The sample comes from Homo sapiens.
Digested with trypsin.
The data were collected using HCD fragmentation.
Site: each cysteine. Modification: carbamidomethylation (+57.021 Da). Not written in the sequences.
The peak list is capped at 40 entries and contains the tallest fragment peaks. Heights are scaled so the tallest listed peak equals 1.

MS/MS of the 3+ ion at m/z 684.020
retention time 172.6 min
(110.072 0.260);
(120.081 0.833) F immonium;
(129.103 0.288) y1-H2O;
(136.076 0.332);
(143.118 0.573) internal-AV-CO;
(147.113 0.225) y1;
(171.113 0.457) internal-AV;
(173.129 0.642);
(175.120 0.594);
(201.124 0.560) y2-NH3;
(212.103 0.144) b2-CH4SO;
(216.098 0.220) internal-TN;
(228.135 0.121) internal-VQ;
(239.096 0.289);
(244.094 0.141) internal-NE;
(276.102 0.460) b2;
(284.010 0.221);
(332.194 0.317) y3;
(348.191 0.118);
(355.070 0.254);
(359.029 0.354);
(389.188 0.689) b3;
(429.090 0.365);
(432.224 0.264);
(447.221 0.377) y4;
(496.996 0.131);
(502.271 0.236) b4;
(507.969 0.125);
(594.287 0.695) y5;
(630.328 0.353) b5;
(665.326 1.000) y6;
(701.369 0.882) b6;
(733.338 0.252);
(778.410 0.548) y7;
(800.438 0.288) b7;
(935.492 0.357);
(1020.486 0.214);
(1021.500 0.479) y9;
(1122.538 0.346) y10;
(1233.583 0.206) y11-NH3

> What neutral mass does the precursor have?
The calculation (m/z − 1.00728) × 3 returns 2049.038 Da.

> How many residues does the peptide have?
The peptide has 18 residues.

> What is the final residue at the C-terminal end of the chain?
It is lysine (K).

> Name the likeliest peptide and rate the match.
M[Oxidation]QILQAVQTNELAFDNAK [probable]

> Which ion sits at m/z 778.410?
Ion: y7. m/z: 778.410. Corresponds to the last 7 residues (LAFDNAK), charge 1+.

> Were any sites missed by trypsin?
No site was missed.

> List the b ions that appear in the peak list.
b2, b3, b4, b5, b6 and b7.

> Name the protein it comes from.
Serine/threonine-protein kinase N2 (PKN2, Q16513), residues 192 to 209.